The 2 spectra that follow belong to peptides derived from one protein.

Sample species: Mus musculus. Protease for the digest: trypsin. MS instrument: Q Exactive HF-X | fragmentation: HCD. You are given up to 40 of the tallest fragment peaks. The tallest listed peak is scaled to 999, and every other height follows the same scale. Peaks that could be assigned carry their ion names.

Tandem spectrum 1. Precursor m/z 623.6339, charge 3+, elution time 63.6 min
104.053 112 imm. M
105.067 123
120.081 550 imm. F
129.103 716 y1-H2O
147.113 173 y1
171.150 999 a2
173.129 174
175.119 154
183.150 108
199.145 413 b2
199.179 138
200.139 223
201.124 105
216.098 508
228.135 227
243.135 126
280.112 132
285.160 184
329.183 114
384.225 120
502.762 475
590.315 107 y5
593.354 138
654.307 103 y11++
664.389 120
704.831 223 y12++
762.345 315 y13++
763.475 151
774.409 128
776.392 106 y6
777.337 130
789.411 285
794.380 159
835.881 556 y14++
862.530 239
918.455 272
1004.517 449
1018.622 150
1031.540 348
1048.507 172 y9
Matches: {"VVFN[+0.9840]TMQSGQWGKEEK": "99%"}

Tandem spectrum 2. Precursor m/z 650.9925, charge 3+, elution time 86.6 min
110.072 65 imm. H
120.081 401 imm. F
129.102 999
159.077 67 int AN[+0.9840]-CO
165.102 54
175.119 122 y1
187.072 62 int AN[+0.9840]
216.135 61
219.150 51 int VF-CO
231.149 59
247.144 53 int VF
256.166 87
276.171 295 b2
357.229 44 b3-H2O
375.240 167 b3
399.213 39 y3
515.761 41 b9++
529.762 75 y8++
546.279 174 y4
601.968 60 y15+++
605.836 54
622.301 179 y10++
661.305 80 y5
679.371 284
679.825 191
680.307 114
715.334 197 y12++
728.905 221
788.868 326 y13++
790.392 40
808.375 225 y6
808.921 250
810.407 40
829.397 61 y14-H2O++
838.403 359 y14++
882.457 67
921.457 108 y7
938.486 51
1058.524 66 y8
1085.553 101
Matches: {"FKVFAN[+0.9840]GQHLFDFSHR": "98%"}

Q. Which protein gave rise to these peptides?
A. Galectin-4 (Lgals4, Q8K419).

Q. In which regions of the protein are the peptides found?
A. VVFNTMQSGQWGKEEK (74-89), FKVFANGQHLFDFSHR (288-303).

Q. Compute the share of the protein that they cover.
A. Covered residues: 32/326 (10%).